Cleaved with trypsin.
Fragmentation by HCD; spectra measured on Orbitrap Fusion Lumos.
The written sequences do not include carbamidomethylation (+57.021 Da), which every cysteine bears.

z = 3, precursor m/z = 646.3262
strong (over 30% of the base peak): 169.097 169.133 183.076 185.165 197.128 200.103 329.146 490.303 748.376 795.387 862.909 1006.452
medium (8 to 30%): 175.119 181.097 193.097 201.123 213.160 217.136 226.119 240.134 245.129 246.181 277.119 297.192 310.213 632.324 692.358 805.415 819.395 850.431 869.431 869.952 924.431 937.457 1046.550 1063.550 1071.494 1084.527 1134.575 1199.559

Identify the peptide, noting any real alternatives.
AQELPAKDFSGTSDPFVK
ID confidence: 0.99
Runners-up: nothing close

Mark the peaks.
246.181: y2 | 197.128: y3^2 | 490.303: y4 | 692.358: y6 | 850.431: y8 | 937.457: y9 | 1084.527: y10 | 1199.559: y11 | 748.376: y14^2 | 869.431: y16^2 | 200.103: b2 | 329.146: b3 | 183.076: b2-NH3 | 169.097: internal PA | 245.129: internal PF | 297.192: internal PAK

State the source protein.
Synaptotagmin-7 (Syt7, Q9R0N7), residues 159 to 176.

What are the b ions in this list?
b2 and b3.

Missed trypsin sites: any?
The peptide has 1, after K7.

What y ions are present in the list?
y2, y3, y4, y6, y8, y9, y10, y11, y14 and y16.